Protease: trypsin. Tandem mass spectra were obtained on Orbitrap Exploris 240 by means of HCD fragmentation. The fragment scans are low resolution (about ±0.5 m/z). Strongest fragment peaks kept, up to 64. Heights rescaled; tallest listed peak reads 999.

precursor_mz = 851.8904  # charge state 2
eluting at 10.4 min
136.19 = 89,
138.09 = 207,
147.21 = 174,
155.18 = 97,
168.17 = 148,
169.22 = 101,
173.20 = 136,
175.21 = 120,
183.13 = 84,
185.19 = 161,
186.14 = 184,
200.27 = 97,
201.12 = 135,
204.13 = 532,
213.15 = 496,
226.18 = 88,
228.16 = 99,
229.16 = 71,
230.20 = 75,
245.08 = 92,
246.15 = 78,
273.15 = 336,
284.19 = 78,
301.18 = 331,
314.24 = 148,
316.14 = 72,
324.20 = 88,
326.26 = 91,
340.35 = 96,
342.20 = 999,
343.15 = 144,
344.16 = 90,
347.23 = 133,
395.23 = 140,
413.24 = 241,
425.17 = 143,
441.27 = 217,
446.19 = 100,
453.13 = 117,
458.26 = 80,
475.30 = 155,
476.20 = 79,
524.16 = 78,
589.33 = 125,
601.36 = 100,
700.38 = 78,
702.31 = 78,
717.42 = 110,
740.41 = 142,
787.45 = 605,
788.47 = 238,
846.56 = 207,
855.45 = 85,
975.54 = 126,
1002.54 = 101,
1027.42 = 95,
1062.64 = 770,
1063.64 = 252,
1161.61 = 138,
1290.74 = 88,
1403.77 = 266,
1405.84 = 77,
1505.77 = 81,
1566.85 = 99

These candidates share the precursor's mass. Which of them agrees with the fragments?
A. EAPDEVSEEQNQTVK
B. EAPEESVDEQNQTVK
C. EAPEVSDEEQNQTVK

A, namely EAPDEVSEEQNQTVK. Match counts for b and y ions: 15 for A, 10 for B and 11 for C.

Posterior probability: 99%
Fragment ions: y1 at 147.21; y3 at 347.23; y4 at 475.30; y5 at 589.33; y6 at 717.42; y7 at 846.56; y8 at 975.54; y9 at 1062.64; y10 at 1161.61; y11 at 1290.74; y12 at 1405.84; y14++ at 787.45; b2 at 201.12; b4 at 413.24; y2-H2O at 228.16; y4-NH3 at 458.26; b2-H2O at 183.13; b4-H2O at 395.23; b5-H2O at 524.16; a2 at 173.20; y9 isotope at 1063.64